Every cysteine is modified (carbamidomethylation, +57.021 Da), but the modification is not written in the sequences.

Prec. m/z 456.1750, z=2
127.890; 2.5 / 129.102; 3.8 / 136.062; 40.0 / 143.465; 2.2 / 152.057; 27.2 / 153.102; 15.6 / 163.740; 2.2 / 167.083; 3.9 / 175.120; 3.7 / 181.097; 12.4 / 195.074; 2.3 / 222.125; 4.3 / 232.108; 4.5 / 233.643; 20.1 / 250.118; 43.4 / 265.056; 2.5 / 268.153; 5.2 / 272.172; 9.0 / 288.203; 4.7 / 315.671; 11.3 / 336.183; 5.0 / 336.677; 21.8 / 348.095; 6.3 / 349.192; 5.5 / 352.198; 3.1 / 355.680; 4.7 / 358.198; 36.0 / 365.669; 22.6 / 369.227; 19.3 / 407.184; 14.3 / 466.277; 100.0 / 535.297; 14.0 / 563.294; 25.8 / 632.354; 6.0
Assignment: T[Phospho]PS[Phospho]PPPR
P(correct): 0.99
Other candidates: n/a
Mods: phosphorylation on T1 and phosphorylation on S3
Theoretical neutral mass: 910.3351 Da
Matched intensity: 47%
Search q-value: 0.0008
Precursor neutral mass: 910.335 Da
Order not shown by the fragments: P2-S3
Fragment ions: 466.277 -> y4, 365.669 -> y6++, 233.643 -> y4++, 369.227 -> y3, 407.184 -> prec-H3PO4++, 535.297 -> y5-H3PO4, 181.097 -> b2-H3PO4, 272.172 -> y2, 348.095 -> b3-H3PO4, 632.354 -> y6-H3PO4, 268.153 -> y5-H3PO4++, 175.120 -> y1, 352.198 -> y3-NH3

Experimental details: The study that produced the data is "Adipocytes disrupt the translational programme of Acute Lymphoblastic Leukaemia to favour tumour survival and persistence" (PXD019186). Sample organism: Homo sapiens. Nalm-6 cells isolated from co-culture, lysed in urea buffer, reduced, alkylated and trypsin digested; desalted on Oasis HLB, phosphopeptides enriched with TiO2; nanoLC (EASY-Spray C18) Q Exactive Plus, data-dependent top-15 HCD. Sample details: strain: Nalm-6; material: leukaemia cells isolated from co-culture; health: acute lymphoblastic leukaemia; medium: RPMI 1640 with 10% FBS; extract: phosphopeptides (TiO2 enrichment). Peptides were produced with trypsin as the protease.